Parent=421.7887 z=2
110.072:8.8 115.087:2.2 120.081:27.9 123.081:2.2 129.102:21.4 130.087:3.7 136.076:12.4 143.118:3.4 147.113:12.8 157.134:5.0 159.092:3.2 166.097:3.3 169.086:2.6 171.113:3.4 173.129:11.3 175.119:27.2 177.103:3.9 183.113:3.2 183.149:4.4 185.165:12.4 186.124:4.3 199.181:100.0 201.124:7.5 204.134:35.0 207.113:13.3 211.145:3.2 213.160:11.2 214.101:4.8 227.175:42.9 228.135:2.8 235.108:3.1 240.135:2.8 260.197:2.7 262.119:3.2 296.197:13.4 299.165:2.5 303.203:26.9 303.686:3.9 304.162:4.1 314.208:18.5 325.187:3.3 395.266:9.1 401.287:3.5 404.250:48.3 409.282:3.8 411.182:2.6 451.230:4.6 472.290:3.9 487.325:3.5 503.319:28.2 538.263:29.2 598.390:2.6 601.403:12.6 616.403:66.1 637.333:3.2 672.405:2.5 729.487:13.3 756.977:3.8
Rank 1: LLLVTVGK (firm)
Formula: C40H75N9O10
Theoretical neutral mass: 841.5637 Da
Explained intensity: 67%
Protein match: Signal-regulatory protein gamma (SIRPG, Q9P1W8)
Protein's organism: Homo sapiens
Observed mass: 841.563 Da
Order not fixed by the main ion series: none
Labelled peaks:
129.10 y1-H2O
130.09 y1-NH3
147.11 y1
173.13 int VT-CO
183.11 int VT-H2O
185.17 int LV-CO
186.12 y2-H2O
199.18 a2
201.12 int VT
204.13 y2
213.16 int LV
227.18 b2
296.20 int LVT-H2O
303.20 y3
314.21 int LVT
404.25 y4
503.32 y5
598.39 y6-H2O
616.40 y6
729.49 y7

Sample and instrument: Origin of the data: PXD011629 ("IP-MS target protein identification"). Monoclonal antibodies were used to immunoprecipitate their target proteins from cell culture extracts, maize or zebrafish tissue lysates. The specific bands, identified by comparison with a negative antibody control on SDS-PAGE and Western blot, were excised and analysed by LC-MS/MS to identify the antigen. The sample: material: SDS-PAGE gel band of immunoprecipitate; treatment: immunoprecipitation with monoclonal antibody; extract: antibody pull-down, in-gel digest. Digested with trypsin. For these spectra the fragmentation method was HCD.